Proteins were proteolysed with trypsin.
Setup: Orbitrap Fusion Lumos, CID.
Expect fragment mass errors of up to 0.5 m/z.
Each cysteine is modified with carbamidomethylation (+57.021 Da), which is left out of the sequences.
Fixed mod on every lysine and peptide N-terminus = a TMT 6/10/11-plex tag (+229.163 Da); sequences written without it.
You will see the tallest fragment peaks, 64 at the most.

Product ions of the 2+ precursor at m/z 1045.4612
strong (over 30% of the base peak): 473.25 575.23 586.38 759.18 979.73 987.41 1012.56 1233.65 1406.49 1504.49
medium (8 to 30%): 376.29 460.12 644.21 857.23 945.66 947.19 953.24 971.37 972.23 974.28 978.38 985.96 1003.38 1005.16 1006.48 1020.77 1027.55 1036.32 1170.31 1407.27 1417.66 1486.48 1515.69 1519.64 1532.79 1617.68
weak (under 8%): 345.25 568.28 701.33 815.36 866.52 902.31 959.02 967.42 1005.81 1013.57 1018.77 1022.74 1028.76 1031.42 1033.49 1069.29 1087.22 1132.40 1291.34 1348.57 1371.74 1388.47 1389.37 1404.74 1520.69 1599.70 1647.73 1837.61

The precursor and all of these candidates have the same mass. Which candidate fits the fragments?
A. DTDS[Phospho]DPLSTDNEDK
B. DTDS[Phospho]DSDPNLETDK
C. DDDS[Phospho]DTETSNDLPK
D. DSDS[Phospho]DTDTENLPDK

Option C, DDDS[Phospho]DTETSNDLPK. Looking at matched b and y ions, we get 3 for A, 3 for B, 19 for C and 6 for D.

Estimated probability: 99%
Fragment matches:
  345.25 b1
  376.29 y1
  460.12 b2
  473.25 y2
  568.28 y3-H2O
  575.23 b3
  586.38 y3
  644.21 b4-H3PO4
  701.33 y4
  759.18 b5-H3PO4
  815.36 y5
  857.23 b5
  1003.38 y7
  1036.32 p-H2O++
  1069.29 b7-H2O
  1087.22 b7
  1170.31 b8-H2O
  1233.65 y9
  1348.57 y10
  1406.49 b11-H3PO4
  1417.66 y11-H3PO4
  1486.48 b11-H2O
  1504.49 b11
  1515.69 y11
  1519.64 b12-H3PO4
  1520.69 b12-H3PO4 isotope
  1532.79 y12-H3PO4
  1599.70 b12-H2O
  1617.68 b12
  1647.73 y13-H3PO4